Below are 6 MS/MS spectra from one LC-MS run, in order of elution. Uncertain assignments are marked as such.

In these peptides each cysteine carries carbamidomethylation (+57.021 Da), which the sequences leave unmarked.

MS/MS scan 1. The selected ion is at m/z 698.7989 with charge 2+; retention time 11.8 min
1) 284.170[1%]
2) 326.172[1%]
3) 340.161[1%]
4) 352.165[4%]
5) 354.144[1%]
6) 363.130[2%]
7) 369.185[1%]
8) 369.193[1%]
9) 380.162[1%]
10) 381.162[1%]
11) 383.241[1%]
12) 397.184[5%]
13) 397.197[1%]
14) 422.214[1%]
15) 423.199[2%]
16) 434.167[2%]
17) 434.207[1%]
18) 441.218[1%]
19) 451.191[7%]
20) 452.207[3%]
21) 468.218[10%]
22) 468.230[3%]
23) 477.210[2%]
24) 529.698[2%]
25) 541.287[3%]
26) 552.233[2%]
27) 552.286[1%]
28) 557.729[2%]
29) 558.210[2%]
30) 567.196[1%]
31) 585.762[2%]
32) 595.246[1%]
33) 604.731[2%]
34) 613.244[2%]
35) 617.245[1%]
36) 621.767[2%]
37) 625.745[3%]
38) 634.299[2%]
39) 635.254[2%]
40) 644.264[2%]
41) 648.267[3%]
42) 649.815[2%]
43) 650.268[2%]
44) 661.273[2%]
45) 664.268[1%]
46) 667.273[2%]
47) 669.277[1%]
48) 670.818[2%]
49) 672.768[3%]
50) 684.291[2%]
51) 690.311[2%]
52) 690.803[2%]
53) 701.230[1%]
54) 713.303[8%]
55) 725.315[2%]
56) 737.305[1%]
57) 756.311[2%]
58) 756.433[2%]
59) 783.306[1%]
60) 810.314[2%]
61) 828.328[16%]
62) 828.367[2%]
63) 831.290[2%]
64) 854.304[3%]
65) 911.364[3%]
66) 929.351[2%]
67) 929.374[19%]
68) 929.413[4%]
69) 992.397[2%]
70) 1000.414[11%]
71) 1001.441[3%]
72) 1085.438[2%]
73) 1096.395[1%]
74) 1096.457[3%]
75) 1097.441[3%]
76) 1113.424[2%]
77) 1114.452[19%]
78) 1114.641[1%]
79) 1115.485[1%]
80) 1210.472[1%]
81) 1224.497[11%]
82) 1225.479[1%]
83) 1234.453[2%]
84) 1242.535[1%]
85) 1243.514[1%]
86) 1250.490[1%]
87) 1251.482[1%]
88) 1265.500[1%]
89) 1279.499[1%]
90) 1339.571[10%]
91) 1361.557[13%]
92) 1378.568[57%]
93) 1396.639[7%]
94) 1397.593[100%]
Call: GPQNATDSY[+79.9663]VHK
Confidence: 99%
Other possibilities: none close
Elemental formula: C56H86N17O23P
Backbone bonds with an ion: 10 of 11
Order not fixed by the main ion series: S8-Y9
Fragment assignments: 284.170 is y2, 383.241 is y3, 713.303 is y5, 828.328 is y6, 929.374 is y7, 1000.414 is y8, 1114.452 is y9, 557.729 is y9++, 1242.535 is y10, 621.767 is y10++, 1339.571 is y11, 397.184 is b4, 468.218 is b5, 684.291 is b7, 1113.424 is b10, 1250.490 is b11, 625.745 is b11++, 810.314 is y6-H2O, 911.364 is y7-H2O, 1096.457 is y9-H2O, 1097.441 is y9-NH3, 1224.497 is y10-H2O, 1225.479 is y10-NH3, 613.244 is y10-NH3++, 661.273 is y11-H2O++, 380.162 is b4-NH3, 451.191 is b5-NH3, 552.233 is b6-NH3, 667.273 is b7-NH3, 1096.395 is b10-NH3, 369.185 is a4, 649.815 is precursor-H3PO4++, 340.161 is int(PQN), 567.196 is int(SY[+79.9663]VH)

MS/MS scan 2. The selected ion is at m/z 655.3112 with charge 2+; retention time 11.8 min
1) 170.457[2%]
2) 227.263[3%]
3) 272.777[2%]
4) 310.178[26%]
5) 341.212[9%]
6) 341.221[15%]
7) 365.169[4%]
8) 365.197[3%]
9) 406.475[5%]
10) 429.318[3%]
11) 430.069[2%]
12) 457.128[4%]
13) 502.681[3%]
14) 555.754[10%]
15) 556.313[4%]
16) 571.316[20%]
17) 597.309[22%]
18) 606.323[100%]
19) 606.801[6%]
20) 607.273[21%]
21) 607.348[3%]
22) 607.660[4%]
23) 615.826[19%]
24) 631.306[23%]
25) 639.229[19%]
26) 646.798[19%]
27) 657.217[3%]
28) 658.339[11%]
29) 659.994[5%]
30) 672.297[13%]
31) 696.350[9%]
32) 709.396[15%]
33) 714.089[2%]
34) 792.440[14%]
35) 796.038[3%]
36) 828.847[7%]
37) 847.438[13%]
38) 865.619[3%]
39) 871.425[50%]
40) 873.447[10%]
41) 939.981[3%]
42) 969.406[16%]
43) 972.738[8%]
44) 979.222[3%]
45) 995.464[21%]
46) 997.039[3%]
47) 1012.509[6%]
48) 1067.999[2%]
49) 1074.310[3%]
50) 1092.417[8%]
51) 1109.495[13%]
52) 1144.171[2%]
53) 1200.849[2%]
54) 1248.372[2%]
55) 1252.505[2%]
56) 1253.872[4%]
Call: TVNSTRET[+79.9663]PPK
Confidence: 80%
Other possibilities: none close
Fragment assignments: 341.221 is y3, 995.464 is y8, 1109.495 is y9, 969.406 is b8, 709.396 is y6-H3PO4, 871.425 is b8-H3PO4, 606.323 is precursor-H3PO4++, 646.798 is precursor-NH3++

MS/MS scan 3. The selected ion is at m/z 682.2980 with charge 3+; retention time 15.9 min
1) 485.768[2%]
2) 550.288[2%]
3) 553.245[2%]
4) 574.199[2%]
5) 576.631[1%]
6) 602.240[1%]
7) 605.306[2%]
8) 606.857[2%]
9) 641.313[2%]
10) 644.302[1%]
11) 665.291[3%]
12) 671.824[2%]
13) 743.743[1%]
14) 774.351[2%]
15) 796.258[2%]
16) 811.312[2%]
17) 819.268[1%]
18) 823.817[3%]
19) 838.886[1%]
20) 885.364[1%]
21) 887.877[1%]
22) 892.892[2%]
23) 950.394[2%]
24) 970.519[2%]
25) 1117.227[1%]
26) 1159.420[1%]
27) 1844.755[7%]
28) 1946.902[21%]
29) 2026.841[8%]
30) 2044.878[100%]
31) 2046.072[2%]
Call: SLAKPETDKEQDS[+79.9663]EMEK
Confidence: 90%
Other possibilities: none close
Elemental formula: C80H134N21O37PS
Backbone bonds with an ion: 6 of 16
Order not fixed by the main ion series: S1-L2, A3-D8, Q11-D12, S13-M15, E16-K17
Fragment assignments: 602.240 is y9++, 1844.755 is y15, 970.519 is b9, 485.768 is b9++, 550.288 is b10++, 671.824 is b12++, 885.364 is b15++, 553.245 is y9-H3PO4++, 605.306 is b11-H2O++, 2044.878 is precursor

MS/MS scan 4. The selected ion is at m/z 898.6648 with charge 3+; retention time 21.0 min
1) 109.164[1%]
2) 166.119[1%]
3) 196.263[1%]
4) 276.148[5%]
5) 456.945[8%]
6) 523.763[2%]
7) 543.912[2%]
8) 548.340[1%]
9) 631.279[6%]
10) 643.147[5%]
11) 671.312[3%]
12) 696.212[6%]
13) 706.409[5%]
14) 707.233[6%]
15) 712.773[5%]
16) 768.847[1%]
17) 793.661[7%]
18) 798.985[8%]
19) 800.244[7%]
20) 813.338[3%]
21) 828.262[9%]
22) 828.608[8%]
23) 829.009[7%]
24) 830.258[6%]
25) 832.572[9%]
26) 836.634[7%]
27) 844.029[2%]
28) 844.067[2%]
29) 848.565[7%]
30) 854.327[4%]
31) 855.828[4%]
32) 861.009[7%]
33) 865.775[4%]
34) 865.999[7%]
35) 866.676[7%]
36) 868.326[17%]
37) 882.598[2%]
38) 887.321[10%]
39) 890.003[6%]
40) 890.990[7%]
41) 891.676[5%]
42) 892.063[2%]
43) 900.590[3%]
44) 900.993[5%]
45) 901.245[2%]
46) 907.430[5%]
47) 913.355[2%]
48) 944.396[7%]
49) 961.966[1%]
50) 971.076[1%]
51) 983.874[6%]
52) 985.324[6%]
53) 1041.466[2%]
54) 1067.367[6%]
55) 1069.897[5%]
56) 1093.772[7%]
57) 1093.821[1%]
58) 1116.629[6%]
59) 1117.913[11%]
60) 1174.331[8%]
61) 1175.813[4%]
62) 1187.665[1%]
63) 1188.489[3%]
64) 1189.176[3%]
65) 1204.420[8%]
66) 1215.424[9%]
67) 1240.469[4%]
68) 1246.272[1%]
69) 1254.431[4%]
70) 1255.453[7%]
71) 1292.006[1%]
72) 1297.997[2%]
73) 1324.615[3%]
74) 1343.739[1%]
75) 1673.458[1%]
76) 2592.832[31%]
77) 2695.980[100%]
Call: VSTGDTS[+79.9663]PCGTEEDSSPAS[+79.9663]PMHER
Confidence: 40%
Other possibilities: VSTGDTS[+79.9663]PCGTEEDSS[+79.9663]PASPMHER 20%; VSTGDTS[+79.9663]PCGTEEDS[+79.9663]SPASPMHER 10%; VSTGDTSPCGTEEDSS[+79.9663]PAS[+79.9663]PMHER 5%
Same sequence; the site is what is uncertain.
Fragment assignments for the first candidate: 983.874 is y17++, 1067.367 is y18++, 1117.913 is y19++, 1254.431 is y22++, 836.634 is y22+++, 985.324 is b9, 944.396 is b10-H3PO4, 865.999 is precursor-H3PO4+++

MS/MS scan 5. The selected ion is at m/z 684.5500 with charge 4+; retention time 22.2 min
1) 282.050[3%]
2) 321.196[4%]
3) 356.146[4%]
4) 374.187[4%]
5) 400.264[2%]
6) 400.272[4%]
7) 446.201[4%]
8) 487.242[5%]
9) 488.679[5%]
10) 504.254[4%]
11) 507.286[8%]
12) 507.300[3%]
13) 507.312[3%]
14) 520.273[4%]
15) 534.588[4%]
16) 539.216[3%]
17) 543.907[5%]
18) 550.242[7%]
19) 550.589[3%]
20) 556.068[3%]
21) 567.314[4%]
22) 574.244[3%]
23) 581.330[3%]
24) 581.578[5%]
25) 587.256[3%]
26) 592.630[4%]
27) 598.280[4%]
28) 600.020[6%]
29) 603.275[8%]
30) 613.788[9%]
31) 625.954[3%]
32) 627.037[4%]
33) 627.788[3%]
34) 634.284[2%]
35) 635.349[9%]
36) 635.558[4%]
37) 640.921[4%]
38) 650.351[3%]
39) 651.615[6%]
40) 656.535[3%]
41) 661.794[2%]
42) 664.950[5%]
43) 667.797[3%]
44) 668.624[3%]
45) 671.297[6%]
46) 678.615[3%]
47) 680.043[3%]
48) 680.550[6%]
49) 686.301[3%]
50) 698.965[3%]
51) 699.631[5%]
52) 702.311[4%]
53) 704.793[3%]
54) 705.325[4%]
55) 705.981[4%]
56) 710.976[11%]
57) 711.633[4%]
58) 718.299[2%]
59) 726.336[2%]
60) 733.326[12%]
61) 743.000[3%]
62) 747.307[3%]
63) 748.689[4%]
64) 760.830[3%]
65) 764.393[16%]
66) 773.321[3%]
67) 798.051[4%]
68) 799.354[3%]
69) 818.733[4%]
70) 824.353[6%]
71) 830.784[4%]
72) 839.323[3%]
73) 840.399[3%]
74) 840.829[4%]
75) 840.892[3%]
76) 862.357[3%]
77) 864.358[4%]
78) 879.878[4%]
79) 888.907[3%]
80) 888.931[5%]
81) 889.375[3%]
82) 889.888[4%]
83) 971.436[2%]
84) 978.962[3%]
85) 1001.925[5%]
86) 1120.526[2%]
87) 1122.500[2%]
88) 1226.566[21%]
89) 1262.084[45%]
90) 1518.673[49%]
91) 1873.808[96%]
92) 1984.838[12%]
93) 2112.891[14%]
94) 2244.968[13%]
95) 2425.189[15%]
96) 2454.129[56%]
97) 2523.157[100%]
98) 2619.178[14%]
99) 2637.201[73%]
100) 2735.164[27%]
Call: GGS[+79.9663]PIIQEPEEPSEHREESS[+79.9663]PRK
Confidence: 85%
Other possibilities: GGS[+79.9663]PIIQEPEEPSEHREES[+79.9663]SPRK 15%
Same sequence; the site is what is uncertain.
Elemental formula: C107H173N33O47P2
Backbone bonds with an ion: 11 of 22
Order not fixed by the main ion series: G1-S3, P4-I5, P9-E10, P12-S13, H15-E17, E18-S20, P21-K23
Fragment assignments for the first candidate: 400.264 is y3, 603.275 is y9++, 667.797 is y10++, 1518.673 is y12, 824.353 is y13++, 1873.808 is y15, 1001.925 is y16++, 710.976 is y17+++, 1122.500 is y18++, 2454.129 is y20, 282.050 is b3, 733.326 is b7, 862.357 is b8, 651.615 is b17+++, 550.242 is y4-NH3, 702.311 is y11-H2O++, 879.878 is y14-H2O++, 1984.838 is y16-H2O, 2112.891 is y17-H2O, 2523.157 is y21-H3PO4, 1262.084 is y21-H3PO4++, 507.286 is b6-H3PO4, 587.256 is b6-H2O, 635.349 is b7-H3PO4, 764.393 is b8-H3PO4, 680.043 is precursor-H2O++++, 2735.164 is precursor, 356.146 is int(EPE), 581.330 is int(PIIQE)

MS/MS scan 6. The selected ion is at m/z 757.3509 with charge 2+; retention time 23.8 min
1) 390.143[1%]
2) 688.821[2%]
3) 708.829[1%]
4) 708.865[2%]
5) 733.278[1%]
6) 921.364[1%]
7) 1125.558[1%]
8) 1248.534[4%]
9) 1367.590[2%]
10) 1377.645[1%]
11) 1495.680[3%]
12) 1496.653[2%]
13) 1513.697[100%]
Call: HKLDVTSVEDY[+79.9663]K
Confidence: 90%
Other possibilities: none close
Elemental formula: C63H101N16O25P
Backbone bonds with an ion: 6 of 11
Order not fixed by the main ion series: L3-V5, T6-S7, V8-D10
Fragment assignments: 390.143 is y2, 733.278 is y5, 921.364 is y7, 1248.534 is y10, 688.821 is y11++, 1367.590 is b11, 1513.697 is precursor

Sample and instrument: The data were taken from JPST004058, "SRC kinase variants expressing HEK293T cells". Sample origin: Homo sapiens. Conditions of this sample: strain: HEK293T; material: cell lysate; extract: TiO2 phosphopeptide enrichment. The peptides result from digestion with trypsin.